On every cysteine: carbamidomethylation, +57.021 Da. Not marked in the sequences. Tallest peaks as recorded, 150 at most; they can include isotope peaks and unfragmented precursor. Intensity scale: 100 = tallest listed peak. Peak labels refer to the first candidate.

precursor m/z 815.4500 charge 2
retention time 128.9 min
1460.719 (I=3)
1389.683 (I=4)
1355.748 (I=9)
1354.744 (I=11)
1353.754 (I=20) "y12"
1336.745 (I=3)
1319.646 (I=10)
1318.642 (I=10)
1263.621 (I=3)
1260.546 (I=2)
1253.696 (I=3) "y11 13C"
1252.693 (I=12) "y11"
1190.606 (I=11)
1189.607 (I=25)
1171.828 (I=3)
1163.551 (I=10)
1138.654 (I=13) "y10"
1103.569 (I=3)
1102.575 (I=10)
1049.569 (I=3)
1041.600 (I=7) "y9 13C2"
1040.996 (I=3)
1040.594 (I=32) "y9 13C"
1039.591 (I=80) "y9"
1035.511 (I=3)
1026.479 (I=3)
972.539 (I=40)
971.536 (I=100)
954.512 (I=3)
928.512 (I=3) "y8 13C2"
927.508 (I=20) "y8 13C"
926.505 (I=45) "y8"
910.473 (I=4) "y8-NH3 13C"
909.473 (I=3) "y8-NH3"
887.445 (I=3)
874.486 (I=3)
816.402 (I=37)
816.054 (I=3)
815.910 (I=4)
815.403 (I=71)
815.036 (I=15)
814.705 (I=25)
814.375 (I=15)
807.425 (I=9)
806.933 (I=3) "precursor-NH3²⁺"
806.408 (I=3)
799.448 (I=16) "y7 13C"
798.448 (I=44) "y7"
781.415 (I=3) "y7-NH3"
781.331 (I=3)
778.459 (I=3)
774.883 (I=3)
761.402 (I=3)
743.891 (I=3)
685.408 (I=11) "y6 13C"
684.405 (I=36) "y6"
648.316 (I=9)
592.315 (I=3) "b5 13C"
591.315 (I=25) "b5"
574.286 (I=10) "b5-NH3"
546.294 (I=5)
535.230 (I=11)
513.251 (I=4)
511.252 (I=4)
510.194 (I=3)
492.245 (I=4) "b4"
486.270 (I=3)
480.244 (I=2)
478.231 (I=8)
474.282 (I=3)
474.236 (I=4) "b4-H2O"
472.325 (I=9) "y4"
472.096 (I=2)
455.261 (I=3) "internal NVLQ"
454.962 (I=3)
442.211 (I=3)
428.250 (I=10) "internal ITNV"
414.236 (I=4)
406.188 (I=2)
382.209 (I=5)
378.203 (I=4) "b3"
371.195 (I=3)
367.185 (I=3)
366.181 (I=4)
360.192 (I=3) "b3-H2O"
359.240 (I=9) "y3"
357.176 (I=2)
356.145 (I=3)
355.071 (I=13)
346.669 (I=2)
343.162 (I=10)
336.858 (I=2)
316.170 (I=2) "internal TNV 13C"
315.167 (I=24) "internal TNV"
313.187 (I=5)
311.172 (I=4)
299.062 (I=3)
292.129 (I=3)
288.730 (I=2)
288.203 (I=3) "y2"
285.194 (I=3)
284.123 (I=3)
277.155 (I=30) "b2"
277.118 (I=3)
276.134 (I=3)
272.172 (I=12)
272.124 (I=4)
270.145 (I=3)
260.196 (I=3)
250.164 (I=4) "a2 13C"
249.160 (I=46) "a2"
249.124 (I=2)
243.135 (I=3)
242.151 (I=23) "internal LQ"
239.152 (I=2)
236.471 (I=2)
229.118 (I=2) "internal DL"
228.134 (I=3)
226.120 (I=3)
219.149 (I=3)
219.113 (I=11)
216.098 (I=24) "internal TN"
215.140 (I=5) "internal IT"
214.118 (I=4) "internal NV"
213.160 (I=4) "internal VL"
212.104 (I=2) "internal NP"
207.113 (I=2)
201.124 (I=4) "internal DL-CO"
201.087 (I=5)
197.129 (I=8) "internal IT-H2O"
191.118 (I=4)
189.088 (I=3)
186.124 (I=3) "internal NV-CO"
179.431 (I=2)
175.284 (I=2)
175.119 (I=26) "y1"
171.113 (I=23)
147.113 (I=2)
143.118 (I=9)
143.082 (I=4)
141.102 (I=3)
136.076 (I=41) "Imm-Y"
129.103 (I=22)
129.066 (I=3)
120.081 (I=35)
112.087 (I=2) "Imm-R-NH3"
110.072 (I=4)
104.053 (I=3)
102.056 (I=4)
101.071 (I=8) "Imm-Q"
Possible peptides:
1. YITNVLQNPDLALR (prob. 99%)
PTMs: none
Formula: C73H120N20O22
Monoisotopic mass: 1628.8886 Da
Share of listed intensity explained: 47%
Organism: Homo sapiens
Measured neutral mass: 1628.885 Da
Stretches of unproven order: Y1-I2, P9-D10

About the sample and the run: The origin of the sample is Homo sapiens. Note that fragmentation was by HCD.